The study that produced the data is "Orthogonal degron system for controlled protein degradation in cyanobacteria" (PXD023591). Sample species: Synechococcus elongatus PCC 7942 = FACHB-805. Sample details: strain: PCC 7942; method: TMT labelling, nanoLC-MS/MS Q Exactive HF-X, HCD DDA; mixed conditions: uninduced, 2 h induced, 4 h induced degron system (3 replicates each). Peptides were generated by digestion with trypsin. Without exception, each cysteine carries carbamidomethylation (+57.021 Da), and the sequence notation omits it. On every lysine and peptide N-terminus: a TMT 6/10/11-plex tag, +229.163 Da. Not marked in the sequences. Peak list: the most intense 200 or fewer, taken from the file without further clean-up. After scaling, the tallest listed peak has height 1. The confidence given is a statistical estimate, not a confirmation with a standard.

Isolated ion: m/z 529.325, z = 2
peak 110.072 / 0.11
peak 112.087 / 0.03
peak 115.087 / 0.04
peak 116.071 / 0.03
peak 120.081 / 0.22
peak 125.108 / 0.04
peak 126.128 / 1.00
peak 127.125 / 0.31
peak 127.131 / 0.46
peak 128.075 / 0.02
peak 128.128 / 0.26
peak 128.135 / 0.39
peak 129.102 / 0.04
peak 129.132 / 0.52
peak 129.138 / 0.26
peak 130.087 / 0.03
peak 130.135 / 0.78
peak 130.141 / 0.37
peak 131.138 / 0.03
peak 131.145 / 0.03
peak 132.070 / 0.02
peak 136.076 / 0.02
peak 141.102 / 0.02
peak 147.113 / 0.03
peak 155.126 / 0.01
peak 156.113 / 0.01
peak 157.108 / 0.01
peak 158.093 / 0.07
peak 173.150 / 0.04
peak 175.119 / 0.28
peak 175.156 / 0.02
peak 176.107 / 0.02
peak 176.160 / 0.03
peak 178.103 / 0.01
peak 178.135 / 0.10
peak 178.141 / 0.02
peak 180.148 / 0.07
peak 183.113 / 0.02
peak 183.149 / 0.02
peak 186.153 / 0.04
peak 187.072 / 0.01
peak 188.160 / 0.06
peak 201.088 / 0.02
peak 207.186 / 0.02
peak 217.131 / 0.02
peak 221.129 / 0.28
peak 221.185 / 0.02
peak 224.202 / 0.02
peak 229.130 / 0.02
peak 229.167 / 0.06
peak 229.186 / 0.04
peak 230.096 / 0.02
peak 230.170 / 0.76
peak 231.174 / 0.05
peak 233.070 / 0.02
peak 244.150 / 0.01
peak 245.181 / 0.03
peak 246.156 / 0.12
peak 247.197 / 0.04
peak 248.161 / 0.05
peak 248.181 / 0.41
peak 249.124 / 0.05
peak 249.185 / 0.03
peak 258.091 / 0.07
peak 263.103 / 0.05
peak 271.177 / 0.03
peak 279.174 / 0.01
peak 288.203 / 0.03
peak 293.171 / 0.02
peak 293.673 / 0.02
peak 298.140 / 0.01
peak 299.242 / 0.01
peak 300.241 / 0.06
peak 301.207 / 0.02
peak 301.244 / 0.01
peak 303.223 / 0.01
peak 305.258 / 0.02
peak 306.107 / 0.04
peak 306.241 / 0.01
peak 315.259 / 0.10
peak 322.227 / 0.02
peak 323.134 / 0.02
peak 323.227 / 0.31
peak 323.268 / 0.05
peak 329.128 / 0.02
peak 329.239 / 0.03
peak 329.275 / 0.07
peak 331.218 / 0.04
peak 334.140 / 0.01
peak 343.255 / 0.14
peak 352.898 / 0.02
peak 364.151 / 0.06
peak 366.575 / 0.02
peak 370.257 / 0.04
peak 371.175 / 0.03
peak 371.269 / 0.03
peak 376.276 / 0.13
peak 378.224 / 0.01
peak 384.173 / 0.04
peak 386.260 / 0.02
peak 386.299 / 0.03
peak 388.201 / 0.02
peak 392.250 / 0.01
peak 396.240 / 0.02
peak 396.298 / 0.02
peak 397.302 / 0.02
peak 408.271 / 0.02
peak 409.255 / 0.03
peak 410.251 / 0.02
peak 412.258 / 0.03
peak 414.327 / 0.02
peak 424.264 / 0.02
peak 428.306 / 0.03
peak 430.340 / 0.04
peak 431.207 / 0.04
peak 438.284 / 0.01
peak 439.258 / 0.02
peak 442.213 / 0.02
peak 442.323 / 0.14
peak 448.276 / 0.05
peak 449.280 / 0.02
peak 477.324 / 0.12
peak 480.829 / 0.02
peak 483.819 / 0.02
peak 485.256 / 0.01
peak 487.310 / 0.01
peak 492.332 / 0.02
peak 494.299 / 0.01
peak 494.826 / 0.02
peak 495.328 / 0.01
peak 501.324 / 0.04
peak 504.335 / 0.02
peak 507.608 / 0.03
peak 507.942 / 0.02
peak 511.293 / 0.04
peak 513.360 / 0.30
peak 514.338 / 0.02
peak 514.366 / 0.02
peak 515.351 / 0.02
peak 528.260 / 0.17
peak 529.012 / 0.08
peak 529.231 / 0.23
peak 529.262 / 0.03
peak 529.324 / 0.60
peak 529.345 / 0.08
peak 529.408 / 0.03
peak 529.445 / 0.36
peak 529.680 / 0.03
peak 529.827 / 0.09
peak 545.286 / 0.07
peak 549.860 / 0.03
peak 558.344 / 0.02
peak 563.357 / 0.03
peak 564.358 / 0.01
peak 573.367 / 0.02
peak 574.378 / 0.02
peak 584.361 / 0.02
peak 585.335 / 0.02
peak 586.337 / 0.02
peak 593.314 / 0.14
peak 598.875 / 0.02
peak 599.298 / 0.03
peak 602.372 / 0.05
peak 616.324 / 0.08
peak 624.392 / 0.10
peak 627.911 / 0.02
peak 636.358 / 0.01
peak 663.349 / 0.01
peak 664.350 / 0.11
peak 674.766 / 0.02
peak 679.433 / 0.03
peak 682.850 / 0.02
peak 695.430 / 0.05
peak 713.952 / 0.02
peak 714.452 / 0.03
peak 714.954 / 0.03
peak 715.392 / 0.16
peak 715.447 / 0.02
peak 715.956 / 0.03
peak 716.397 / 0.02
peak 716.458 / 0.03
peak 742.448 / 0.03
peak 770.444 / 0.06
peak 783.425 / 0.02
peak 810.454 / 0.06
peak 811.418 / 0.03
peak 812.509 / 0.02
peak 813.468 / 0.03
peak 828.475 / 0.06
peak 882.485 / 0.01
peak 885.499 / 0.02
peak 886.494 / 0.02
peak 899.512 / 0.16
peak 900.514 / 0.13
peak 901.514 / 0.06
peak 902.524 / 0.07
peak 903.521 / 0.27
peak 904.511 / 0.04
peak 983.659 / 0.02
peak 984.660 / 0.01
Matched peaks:
y1	175.119
y2	288.203
y4	545.286
y5	616.324
y6	715.392
b1	343.255
b2	442.323
b3	513.360
b5	770.444
y1-H2O	157.108
y1-NH3	158.093
y2-NH3	271.177
y3-NH3	431.207
y5-NH3	599.298
a1	315.259
a2	414.327
a5	742.448
prec^2	529.324
int(APC)	329.128
int(PCL)	371.175
int(APCL)	442.213
immonium R-NH3	112.087
whole tag	230.170
tag reporter	126.128
tag reporter	127.125
tag reporter	127.131
tag reporter	128.128
tag reporter	128.135
tag reporter	129.132
tag reporter	129.138
tag reporter	130.135
tag reporter	130.141
tag reporter	131.138
tag reporter	131.145
whole tag 13C	231.174
b3 13C	514.366
y6 13C	716.397
Top candidate: IVAPCLR
Estimated confidence: high
Backbone bonds with an ion: 5 of 6
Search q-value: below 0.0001
Protein: Mg-protoporphyrin IX chelatase (Synpcc7942_0583, Q31QQ4)
Neutral mass: 1056.635 Da
Likely interfering peptide: TLGTPLQLKR, charge 3, m/z 529.01; its peaks: b3 501.324, b4 602.372, b6 812.509, y6 983.659